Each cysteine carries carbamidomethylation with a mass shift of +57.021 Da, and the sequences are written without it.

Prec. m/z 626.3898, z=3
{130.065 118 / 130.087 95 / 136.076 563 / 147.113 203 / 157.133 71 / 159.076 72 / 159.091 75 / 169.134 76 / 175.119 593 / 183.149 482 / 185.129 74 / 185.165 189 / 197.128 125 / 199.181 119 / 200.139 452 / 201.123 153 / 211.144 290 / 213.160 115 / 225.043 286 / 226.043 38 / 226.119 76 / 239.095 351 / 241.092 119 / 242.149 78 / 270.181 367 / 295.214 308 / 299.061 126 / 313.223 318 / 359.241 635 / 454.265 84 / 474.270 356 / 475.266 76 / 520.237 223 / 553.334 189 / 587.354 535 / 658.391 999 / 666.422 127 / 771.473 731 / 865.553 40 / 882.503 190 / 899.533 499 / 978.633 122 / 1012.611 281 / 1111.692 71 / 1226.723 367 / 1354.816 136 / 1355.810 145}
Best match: AKLPIKDVIQLALDLAR (0.99)
PTMs: none; Chemical formula: C86H153N23O23; Precursor error: -1.8 ppm; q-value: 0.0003; Neutral mass: 1876.148 Da; Residues the ladder does not order: A1-K2, P4-I5, L15-A16
Ion assignments:
y1	175.119
y3	359.241
y4	474.270
y5	587.354
y6	658.391
y7	771.473
y8	899.533
y9	1012.611
y10	1111.692
y11	1226.723
y12	1354.816
b2	200.139
b3	313.223
b8	865.553
b9	978.633
y8-NH3	882.503
b3-H2O	295.214
b4-NH3++	197.128
LA-CO internal	157.133
LP-CO internal	183.149
LA internal	185.129
VI-CO internal	185.165
LP internal	211.144
VI internal	213.160
IQ internal	242.149
PIKD internal	454.265
PIKDV internal	553.334
PIKDVI internal	666.422
y12 13C	1355.810

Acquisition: The biological material was derived from Arabidopsis thaliana. Recorded for this sample: strain: Col-0; material: roots; treatment: naphthyl acetic acid; dose: 5 µM; time: 3 days after treatment (17 days growth); medium: 0.3x Murashige and Skoog, 1% sucrose, liquid; extract: anti-GFP co-immunoprecipitation of crosslinked microsomes. The protease used was trypsin. The spectra were recorded on Q Exactive.